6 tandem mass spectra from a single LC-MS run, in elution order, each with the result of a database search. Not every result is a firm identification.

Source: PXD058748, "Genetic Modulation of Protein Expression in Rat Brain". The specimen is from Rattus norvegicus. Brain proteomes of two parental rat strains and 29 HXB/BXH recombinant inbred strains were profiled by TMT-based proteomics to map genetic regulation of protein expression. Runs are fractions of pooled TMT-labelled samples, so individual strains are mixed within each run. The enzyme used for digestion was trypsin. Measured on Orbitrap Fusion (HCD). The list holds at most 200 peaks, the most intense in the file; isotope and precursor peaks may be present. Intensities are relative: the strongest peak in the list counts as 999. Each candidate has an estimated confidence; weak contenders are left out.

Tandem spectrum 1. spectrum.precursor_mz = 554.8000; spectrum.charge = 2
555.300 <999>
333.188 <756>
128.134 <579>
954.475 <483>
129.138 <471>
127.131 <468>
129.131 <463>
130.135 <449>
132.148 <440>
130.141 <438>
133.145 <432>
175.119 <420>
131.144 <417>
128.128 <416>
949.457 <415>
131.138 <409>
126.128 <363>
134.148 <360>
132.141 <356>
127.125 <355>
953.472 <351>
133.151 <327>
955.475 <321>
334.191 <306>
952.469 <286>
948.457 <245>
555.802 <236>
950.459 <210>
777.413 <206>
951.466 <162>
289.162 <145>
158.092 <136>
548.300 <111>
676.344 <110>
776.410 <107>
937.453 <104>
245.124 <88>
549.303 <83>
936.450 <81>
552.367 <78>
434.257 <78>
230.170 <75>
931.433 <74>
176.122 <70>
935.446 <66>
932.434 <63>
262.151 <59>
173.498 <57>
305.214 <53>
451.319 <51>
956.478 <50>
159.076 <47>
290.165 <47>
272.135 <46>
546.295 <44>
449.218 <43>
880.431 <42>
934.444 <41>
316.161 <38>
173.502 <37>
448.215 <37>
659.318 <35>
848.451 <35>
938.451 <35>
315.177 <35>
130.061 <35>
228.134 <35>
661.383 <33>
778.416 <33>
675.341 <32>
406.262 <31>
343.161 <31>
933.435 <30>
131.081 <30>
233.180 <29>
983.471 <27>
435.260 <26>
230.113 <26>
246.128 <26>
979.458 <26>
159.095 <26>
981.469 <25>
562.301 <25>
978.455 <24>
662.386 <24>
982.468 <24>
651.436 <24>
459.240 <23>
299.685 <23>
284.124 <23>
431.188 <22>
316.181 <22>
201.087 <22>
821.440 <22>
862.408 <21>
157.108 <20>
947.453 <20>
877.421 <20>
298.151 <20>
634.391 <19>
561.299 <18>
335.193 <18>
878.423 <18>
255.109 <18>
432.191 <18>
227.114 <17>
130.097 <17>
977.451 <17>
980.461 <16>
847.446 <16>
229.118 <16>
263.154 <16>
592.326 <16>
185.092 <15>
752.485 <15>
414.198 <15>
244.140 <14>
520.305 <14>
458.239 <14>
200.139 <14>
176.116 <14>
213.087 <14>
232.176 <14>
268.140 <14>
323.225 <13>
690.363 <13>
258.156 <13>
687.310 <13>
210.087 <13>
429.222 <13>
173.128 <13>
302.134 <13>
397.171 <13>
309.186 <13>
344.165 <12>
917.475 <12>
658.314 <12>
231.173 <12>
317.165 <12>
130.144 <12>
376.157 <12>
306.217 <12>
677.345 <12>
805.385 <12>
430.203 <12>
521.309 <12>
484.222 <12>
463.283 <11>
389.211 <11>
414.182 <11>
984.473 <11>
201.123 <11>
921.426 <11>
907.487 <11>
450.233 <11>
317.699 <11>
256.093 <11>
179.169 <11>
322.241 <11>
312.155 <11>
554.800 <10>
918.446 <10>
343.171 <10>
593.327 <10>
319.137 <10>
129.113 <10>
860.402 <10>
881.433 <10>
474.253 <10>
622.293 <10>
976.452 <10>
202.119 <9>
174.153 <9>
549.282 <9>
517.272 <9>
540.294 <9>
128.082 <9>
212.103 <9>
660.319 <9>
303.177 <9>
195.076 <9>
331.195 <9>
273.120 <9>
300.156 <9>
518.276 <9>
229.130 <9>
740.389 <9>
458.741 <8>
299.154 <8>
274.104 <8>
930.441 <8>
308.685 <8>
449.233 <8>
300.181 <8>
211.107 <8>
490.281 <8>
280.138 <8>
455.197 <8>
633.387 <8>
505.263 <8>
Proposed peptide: [TMTpro]-ENLDASR (prob. 90%)
Bond coverage: 6 of 6 | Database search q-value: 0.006 | Order taken from the database: none
Ion assignments:
126.128 tag reporter
127.125 tag reporter
127.131 tag reporter
128.128 tag reporter
128.134 tag reporter
129.113 immonium R
129.131 tag reporter
129.138 tag reporter
130.135 tag reporter
130.141 tag reporter
130.144 tag reporter
131.138 tag reporter
131.144 tag reporter
132.141 tag reporter
132.148 tag reporter
133.145 tag reporter
133.151 tag reporter
134.148 tag reporter
157.108 y(1)-H2O
158.092 y(1)-NH3
159.095 y(1)-NH3 isotope
175.119 y(1)
176.122 y(1) isotope
244.140 y(2)-H2O
245.124 y(2)-NH3
246.128 y(2)-NH3 isotope
256.093 internal DAS-H2O
262.151 y(2)
263.154 y(2) isotope
274.104 internal DAS
300.156 internal LDA
305.214 cleaved tag
306.217 cleaved tag isotope
315.177 y(3)-H2O
316.161 y(3)-NH3
317.165 y(3)-NH3 isotope
333.188 y(3)
334.191 y(3) isotope
335.193 y(3) 2nd isotope
343.161 internal NLD
344.165 internal NLD isotope
406.262 a(1)
414.198 internal NLDA
430.203 y(4)-H2O
431.188 y(4)-NH3
434.257 b(1)
435.260 b(1) isotope
448.215 y(4)
520.305 a(2)
548.300 b(2)
549.303 b(2) isotope
554.800 precursor 2+
561.299 y(5)
633.387 a(3)
658.314 y(6)-NH3
661.383 b(3)
662.386 b(3) isotope
675.341 y(6)
776.410 b(4)
847.446 b(5)

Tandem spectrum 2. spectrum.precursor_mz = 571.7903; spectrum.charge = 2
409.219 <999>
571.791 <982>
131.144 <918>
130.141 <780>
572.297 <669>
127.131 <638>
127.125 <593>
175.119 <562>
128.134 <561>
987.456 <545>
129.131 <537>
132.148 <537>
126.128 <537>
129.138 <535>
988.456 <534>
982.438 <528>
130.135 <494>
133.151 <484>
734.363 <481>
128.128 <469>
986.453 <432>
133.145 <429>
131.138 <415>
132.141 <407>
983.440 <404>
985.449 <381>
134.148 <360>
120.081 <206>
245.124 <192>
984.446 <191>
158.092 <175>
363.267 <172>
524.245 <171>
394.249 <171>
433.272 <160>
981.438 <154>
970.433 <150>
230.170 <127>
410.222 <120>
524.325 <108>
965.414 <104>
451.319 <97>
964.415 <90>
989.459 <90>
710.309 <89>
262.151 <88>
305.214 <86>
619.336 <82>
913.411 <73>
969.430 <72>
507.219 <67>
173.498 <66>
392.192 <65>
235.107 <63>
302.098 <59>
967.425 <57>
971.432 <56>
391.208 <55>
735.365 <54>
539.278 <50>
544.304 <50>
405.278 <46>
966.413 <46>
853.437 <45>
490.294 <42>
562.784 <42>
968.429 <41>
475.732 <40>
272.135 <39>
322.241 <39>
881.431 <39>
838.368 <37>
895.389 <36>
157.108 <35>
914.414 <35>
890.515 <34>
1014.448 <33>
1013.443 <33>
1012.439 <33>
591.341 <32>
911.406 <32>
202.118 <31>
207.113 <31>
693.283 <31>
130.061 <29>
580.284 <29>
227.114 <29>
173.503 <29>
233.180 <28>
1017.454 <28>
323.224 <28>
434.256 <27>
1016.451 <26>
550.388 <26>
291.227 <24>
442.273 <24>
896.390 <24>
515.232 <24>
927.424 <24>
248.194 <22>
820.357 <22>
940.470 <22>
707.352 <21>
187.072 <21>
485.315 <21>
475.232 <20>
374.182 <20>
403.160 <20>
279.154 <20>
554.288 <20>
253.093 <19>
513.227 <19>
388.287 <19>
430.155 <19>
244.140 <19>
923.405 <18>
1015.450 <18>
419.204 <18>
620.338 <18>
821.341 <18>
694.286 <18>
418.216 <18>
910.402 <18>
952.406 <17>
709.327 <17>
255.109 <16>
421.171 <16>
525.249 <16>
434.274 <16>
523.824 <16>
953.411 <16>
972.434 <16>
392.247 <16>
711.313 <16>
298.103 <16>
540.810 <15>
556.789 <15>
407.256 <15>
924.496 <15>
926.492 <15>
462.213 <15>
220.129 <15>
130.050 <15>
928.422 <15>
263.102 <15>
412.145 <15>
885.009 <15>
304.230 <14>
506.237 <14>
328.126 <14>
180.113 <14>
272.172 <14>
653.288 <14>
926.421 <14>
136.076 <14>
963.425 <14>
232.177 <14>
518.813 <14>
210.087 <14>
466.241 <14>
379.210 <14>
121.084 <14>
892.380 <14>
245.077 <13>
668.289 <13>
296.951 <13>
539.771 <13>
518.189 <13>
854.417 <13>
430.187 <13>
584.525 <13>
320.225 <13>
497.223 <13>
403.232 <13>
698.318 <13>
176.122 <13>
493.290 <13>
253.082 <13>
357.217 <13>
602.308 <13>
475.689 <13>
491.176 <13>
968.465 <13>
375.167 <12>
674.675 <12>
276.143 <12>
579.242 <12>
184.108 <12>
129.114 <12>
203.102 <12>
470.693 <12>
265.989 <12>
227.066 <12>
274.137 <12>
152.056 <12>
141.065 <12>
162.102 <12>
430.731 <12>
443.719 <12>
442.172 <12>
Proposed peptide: [TMTpro]-QGEDFSR (prob. 90%)
Bond coverage: 6 of 6 | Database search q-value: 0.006 | Source protein: Golgi integral membrane protein 4 (Golim4, Q5BJK8) | Position in protein: 142-148 | Order taken from the database: none
Ion assignments:
120.081 immonium F
121.084 immonium F isotope
126.128 tag reporter
127.125 tag reporter
127.131 tag reporter
128.128 tag reporter
128.134 tag reporter
129.114 immonium R
129.131 tag reporter
129.138 tag reporter
130.135 tag reporter
130.141 tag reporter
131.138 tag reporter
131.144 tag reporter
132.141 tag reporter
132.148 tag reporter
133.145 tag reporter
133.151 tag reporter
134.148 tag reporter
157.108 y(1)-H2O
158.092 y(1)-NH3
175.119 y(1)
176.122 y(1) isotope
187.072 internal GE
207.113 internal FS-CO
227.066 internal ED-H2O
235.107 internal FS
244.140 y(2)-H2O
245.077 internal ED
245.124 y(2)-NH3
262.151 y(2)
263.102 internal DF
302.098 internal GED
305.214 cleaved tag
391.208 y(3)-H2O
392.192 y(3)-NH3
405.278 a(1)
409.219 y(3)
410.222 y(3) isotope
433.272 b(1)
434.274 b(1) isotope
490.294 b(2)
506.237 y(4)-H2O
507.219 y(4)-NH3
524.245 y(4)
525.249 y(4) isotope
562.784 precursor-H2O 2+
571.791 precursor 2+
572.297 precursor 2+ isotope
591.341 a(3)
602.308 b(3)-NH3
619.336 b(3)
620.338 b(3) isotope
653.288 y(5)
693.283 y(6)-NH3
694.286 y(6)-NH3 isotope
710.309 y(6)
711.313 y(6) isotope
734.363 b(4)
735.365 b(4) isotope
853.437 a(5)
881.431 b(5)
940.470 a(6)
968.465 b(6)

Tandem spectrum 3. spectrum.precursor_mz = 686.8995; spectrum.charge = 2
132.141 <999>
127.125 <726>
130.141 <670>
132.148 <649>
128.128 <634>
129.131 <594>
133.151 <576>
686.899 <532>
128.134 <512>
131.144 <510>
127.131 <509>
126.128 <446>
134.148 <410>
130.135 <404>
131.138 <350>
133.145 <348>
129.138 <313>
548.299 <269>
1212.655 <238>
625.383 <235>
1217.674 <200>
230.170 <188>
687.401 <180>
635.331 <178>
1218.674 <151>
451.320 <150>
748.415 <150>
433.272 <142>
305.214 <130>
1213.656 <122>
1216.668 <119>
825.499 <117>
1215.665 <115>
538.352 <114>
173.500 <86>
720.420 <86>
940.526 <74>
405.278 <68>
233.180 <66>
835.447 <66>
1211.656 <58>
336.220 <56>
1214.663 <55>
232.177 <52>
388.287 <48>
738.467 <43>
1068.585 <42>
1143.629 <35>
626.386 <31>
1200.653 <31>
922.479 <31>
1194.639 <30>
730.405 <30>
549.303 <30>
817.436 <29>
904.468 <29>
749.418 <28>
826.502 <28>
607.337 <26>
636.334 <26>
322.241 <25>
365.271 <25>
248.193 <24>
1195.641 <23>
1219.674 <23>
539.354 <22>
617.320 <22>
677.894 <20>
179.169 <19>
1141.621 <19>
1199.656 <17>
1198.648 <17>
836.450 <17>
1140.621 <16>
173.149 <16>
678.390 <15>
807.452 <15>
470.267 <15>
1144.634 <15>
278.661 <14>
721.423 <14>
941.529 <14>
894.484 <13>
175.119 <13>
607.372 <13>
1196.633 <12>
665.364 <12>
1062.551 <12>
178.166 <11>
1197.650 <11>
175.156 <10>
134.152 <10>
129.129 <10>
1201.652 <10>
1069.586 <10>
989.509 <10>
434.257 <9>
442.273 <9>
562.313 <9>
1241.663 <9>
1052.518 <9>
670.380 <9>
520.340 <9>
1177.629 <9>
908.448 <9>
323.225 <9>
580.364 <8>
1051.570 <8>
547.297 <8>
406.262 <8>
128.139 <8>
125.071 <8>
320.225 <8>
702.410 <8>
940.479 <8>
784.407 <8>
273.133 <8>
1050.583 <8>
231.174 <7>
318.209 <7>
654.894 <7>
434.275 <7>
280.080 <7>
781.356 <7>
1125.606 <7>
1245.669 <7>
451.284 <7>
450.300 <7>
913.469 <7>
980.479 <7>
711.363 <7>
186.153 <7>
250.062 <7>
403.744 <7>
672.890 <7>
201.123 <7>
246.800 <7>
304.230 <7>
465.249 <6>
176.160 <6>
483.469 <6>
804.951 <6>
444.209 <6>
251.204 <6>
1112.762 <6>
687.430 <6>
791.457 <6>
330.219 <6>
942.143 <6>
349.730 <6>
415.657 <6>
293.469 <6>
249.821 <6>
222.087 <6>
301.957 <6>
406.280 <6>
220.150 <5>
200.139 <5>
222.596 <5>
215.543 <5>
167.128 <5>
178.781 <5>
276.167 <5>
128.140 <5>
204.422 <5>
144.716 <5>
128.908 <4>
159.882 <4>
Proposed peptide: [TMTpro]-QDSISSK[TMTpro] (prob. 90%)
Bond coverage: 6 of 6 | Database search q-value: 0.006 | Order taken from the database: none
Ion assignments:
126.128 tag reporter
127.125 tag reporter
127.131 tag reporter
128.128 tag reporter
128.134 tag reporter
128.139 tag reporter
128.140 tag reporter
129.129 tag reporter
129.131 tag reporter
129.138 tag reporter
130.135 tag reporter
130.141 tag reporter
131.138 tag reporter
131.144 tag reporter
132.141 tag reporter
132.148 tag reporter
133.145 tag reporter
133.151 tag reporter
134.148 tag reporter
134.152 tag reporter
201.123 internal SI
305.214 cleaved tag
405.278 a(1)
406.280 a(1) isotope
433.272 b(1)
434.275 b(1) isotope
451.320 y(1)
520.340 y(2)-H2O
538.352 y(2)
539.354 y(2) isotope
548.299 b(2)
549.303 b(2) isotope
607.337 a(3)
607.372 y(3)-H2O
617.320 b(3)-H2O
625.383 y(3)
626.386 y(3) isotope
635.331 b(3)
636.334 b(3) isotope
677.894 precursor-H2O 2+
678.390 precursor-H2O 2+ isotope
686.899 precursor 2+
687.401 precursor 2+ isotope
720.420 a(4)
721.423 a(4) isotope
730.405 b(4)-H2O
738.467 y(4)
748.415 b(4)
749.418 b(4) isotope
807.452 a(5)
817.436 b(5)-H2O
825.499 y(5)
826.502 y(5) isotope
835.447 b(5)
836.450 b(5) isotope
894.484 a(6)
904.468 b(6)-H2O
922.479 b(6)
940.526 y(6)
941.529 y(6) isotope

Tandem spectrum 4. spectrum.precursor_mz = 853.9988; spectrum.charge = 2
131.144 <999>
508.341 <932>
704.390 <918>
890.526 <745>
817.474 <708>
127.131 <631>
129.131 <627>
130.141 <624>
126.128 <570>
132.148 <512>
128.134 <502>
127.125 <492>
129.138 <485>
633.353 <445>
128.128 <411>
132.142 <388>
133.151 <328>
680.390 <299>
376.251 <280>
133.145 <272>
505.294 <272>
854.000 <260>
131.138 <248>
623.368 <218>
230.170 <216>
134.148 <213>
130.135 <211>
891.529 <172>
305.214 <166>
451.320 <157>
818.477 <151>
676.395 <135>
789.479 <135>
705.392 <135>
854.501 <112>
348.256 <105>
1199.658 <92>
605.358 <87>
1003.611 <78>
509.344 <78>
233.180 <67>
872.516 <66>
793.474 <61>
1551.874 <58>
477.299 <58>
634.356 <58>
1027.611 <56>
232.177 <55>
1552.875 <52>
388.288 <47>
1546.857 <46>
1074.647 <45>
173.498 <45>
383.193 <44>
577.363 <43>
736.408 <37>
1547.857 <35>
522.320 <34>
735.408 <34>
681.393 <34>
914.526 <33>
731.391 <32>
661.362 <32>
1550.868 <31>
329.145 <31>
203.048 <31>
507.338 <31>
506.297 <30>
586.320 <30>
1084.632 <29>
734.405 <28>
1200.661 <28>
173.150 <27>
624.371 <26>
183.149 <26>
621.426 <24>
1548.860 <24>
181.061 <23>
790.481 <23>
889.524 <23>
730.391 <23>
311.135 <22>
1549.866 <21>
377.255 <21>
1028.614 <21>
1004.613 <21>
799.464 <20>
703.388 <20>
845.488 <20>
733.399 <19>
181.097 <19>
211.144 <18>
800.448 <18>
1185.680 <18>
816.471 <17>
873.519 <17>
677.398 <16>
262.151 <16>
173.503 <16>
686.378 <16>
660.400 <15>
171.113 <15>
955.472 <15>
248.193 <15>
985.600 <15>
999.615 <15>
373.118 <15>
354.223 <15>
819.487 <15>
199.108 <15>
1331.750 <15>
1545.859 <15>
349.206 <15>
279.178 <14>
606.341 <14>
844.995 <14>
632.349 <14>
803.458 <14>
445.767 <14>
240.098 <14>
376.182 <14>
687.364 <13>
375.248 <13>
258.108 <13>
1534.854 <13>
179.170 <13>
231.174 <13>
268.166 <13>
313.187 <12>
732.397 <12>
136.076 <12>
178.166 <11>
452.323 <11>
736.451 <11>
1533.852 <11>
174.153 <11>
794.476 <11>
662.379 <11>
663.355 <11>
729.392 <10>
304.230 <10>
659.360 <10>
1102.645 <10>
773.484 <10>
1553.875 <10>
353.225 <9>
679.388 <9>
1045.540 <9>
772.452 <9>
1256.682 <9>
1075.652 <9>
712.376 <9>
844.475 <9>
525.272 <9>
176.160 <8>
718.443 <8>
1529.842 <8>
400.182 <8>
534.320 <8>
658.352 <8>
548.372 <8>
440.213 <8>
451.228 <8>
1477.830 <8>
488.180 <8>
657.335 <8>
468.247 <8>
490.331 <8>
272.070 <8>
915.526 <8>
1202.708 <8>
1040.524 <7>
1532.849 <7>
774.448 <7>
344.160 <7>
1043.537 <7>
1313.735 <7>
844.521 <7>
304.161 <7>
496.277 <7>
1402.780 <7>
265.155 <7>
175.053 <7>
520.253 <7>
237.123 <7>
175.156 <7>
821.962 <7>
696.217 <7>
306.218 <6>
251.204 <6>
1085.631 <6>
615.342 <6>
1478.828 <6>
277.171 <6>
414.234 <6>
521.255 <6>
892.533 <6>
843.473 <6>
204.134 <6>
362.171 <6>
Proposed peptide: none found

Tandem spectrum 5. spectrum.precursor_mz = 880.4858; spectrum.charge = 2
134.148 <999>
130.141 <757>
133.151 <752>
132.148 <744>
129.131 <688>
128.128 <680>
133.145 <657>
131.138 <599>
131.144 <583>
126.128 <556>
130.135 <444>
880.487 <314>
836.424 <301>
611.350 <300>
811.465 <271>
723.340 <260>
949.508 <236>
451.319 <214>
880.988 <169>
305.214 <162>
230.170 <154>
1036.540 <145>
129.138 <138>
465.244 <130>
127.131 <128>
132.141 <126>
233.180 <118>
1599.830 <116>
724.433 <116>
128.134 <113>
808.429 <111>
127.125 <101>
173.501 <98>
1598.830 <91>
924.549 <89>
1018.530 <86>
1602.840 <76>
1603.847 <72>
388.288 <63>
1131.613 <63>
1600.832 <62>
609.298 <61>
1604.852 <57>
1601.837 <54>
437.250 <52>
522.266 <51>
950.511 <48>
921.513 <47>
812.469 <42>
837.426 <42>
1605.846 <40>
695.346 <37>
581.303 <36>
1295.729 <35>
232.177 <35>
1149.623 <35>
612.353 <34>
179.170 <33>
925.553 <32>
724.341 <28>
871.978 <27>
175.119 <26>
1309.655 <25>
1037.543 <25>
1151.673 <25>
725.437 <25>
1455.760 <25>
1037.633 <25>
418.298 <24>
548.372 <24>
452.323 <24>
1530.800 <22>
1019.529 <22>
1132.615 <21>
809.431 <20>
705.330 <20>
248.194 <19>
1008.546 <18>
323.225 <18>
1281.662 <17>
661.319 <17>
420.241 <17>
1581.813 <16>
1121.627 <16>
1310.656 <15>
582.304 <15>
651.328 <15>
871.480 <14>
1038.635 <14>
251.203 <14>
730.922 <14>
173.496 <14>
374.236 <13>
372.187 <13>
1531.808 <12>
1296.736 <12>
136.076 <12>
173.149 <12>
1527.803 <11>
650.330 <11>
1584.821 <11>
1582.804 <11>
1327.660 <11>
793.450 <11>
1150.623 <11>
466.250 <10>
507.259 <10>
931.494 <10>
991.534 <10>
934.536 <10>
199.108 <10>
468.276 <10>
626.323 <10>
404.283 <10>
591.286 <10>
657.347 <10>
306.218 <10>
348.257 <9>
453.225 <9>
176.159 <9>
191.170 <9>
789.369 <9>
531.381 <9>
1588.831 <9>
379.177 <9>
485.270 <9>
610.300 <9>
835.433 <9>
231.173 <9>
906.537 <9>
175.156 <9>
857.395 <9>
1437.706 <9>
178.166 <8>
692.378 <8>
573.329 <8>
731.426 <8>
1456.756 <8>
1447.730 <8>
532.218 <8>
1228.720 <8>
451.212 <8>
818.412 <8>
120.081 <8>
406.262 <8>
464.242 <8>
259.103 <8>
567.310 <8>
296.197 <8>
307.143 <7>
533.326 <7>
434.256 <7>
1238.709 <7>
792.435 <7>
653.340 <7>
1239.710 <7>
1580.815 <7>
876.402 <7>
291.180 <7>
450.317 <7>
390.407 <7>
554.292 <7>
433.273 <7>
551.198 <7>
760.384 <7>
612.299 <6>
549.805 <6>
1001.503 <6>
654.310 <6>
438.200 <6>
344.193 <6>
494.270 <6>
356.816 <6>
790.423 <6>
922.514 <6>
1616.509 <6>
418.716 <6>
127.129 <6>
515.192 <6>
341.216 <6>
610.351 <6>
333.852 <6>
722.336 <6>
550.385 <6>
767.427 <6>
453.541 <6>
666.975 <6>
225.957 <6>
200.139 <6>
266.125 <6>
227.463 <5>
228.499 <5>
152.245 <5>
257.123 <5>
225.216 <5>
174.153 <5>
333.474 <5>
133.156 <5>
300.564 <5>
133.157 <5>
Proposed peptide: none found

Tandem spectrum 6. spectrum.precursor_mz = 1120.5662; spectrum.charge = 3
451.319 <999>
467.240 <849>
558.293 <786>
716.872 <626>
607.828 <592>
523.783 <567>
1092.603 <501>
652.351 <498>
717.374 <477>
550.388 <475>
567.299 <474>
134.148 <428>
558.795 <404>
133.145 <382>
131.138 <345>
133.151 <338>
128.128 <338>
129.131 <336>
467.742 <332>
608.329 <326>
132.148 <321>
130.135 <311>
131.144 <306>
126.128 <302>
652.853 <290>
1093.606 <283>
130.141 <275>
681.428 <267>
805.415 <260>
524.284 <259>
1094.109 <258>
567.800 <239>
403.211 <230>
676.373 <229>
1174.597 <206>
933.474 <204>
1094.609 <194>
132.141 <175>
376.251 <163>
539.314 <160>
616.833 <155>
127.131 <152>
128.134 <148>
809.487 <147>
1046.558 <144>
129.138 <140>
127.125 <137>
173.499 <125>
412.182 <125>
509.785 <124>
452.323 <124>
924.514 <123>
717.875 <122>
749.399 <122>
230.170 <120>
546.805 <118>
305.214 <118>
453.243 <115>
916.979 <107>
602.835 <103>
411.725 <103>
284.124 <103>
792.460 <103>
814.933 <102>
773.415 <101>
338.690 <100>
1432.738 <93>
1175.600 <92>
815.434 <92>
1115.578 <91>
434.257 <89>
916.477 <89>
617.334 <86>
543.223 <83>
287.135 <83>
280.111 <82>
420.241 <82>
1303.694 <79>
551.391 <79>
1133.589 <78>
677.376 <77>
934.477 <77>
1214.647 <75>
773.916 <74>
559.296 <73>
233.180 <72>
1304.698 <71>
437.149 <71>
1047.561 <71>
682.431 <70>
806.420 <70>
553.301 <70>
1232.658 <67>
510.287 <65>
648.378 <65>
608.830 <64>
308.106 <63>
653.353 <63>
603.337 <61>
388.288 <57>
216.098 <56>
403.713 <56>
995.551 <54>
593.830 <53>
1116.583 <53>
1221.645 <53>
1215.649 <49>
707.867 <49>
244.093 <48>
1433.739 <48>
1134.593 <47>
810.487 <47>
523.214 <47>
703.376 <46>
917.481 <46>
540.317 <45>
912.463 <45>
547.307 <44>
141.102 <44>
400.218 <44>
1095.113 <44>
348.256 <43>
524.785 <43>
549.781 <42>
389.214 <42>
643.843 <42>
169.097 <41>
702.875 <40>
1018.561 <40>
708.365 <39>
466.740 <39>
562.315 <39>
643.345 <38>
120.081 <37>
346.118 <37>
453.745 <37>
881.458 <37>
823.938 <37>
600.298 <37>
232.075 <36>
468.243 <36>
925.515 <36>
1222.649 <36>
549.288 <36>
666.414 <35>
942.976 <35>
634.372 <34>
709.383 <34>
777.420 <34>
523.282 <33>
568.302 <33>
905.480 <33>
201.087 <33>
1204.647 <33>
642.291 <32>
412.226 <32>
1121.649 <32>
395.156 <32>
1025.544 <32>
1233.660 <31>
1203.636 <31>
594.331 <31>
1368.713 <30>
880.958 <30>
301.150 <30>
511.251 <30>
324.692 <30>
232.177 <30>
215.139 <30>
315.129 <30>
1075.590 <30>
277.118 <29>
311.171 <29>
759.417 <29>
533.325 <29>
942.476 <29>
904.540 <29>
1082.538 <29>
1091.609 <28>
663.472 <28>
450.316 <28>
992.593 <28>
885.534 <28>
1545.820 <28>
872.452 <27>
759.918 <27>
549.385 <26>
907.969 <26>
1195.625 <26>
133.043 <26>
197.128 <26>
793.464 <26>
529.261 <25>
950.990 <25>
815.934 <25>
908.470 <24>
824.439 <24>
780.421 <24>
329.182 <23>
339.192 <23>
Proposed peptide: [TMTpro]-AYHEQLSVAEITNAC[Carbamidomethyl]FEPANQMVK[TMTpro] isolated at M+1 (prob. 90%)
Bond coverage: 19 of 23 | Order taken from the database: C15-E17, P18-N20
Ion assignments:
120.081 immonium F
126.128 tag reporter
127.125 tag reporter
127.131 tag reporter
128.128 tag reporter
128.134 tag reporter
129.131 tag reporter
129.138 tag reporter
130.135 tag reporter
130.141 tag reporter
131.138 tag reporter
131.144 tag reporter
132.141 tag reporter
132.148 tag reporter
133.043 immonium C(cam)
133.145 tag reporter
133.151 tag reporter
134.148 tag reporter
141.102 internal PA-CO
169.097 internal PA
197.128 internal IT-H2O
201.087 internal AE
215.139 internal IT
216.098 internal TN
232.075 internal AC[Carbamidomethyl]
277.118 internal FE
280.111 internal C[Carbamidomethyl]F-CO
287.135 internal TNA
305.214 cleaved tag
308.106 internal C[Carbamidomethyl]F
311.171 internal QLS-H2O
329.182 internal QLS
338.690 b(3) 2+
339.192 b(3) 2+ isotope
346.118 internal NAC[Carbamidomethyl]
348.256 a(1)
376.251 b(1)
400.218 internal ITNA
403.211 b(4) 2+
403.713 b(4) 2+ isotope
412.182 internal EPAN
437.149 internal C[Carbamidomethyl]FE
451.319 y(1)
452.323 y(1) isotope
467.240 b(5) 2+
467.742 b(5) 2+ isotope
468.243 b(5) 2+ 2nd isotope
523.783 b(6) 2+
524.284 b(6) 2+ isotope
524.785 b(6) 2+ 2nd isotope
539.314 b(2)
540.317 b(2) isotope
550.388 y(2)
551.391 y(2) isotope
558.293 b(7)-H2O 2+
558.795 b(7)-H2O 2+ isotope
559.296 b(7)-H2O 2+ 2nd isotope
567.299 b(7) 2+
567.800 b(7) 2+ isotope
568.302 b(7) 2+ 2nd isotope
607.828 b(8)-H2O 2+
608.329 b(8)-H2O 2+ isotope
608.830 b(8)-H2O 2+ 2nd isotope
616.833 b(8) 2+
617.334 b(8) 2+ isotope
643.345 b(9)-H2O 2+
643.843 b(9)-NH3 2+
648.378 a(3)
652.351 b(9) 2+
652.853 b(9) 2+ isotope
653.353 b(9) 2+ 2nd isotope
676.373 b(3)
677.376 b(3) isotope
681.428 y(3)
682.431 y(3) isotope
707.867 b(10)-H2O 2+
708.365 b(10)-H2O 2+ isotope
716.872 b(10) 2+
717.374 b(10) 2+ isotope
717.875 b(10) 2+ 2nd isotope
773.415 b(11) 2+
773.916 b(11) 2+ isotope
777.420 a(4)
792.460 y(4)-NH3
793.464 y(4)-NH3 isotope
805.415 b(4)
806.420 b(4) isotope
809.487 y(4)
810.487 y(4) isotope
814.933 b(12)-H2O 2+
815.434 b(12)-H2O 2+ isotope
815.934 b(12)-H2O 2+ 2nd isotope
823.938 b(12) 2+
824.439 b(12) 2+ isotope
872.452 b(13)-NH3 2+
880.958 b(13) 2+
881.458 b(13) 2+ isotope
905.480 a(5)
907.969 b(14)-NH3 2+
908.470 b(14)-NH3 2+ isotope
916.477 b(14) 2+
916.979 b(14) 2+ isotope
917.481 b(14) 2+ 2nd isotope
933.474 b(5)
934.477 b(5) isotope
1018.561 a(6)
1046.558 b(6)
1047.561 b(6) isotope
1091.609 y(7)
1092.603 y(7) isotope
1093.606 y(7) 2nd isotope
1094.609 y(7) 3rd isotope
1115.578 b(7)-H2O
1116.583 b(7)-H2O isotope
1133.589 b(7)
1134.593 b(7) isotope
1203.636 y(8)-NH3
1204.647 y(8)-NH3 isotope
1214.647 b(8)-H2O
1215.649 b(8)-H2O isotope
1232.658 b(8)
1233.660 b(8) isotope
1303.694 b(9)
1304.698 b(9) isotope
1432.738 b(10)
1433.739 b(10) isotope
1545.820 b(11)